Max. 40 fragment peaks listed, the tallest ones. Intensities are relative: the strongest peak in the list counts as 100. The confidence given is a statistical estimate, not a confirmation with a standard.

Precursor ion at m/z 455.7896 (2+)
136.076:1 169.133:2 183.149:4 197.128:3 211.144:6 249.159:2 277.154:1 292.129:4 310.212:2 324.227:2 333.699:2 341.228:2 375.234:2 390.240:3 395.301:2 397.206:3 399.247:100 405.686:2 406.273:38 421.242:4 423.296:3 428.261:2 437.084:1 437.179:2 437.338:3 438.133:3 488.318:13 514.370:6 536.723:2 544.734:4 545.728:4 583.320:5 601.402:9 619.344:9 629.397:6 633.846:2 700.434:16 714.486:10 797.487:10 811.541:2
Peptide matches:
1. IPADLRII [0.99]
PTMs: none | Share of listed intensity explained: 53% | Cleavages seen: 6 of 7 | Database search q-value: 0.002 | Protein match: Sodium/potassium-transporting ATPase subunit alpha-1 (ATP1A1, P05023) | Residues: 199-206 | Protein's organism: Homo sapiens | Precursor neutral mass: 909.565 Da
Fragment ions:
ion	m/z
a2	183.149
b2	211.144
b6^2	333.699
b7^2	390.240
b4	397.206
y7^2	399.247
y4	514.370
y5	629.397
y6	700.434
y7	797.487

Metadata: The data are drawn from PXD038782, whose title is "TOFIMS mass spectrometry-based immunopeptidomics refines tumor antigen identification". The sample was taken from Homo sapiens. Experimental condition: extract: HLA ligand immunoaffinity purification; method: Orbitrap Fusion Lumos DDA. The peptides went into the measurement without being digested by a protease. How were the ions fragmented? By CID.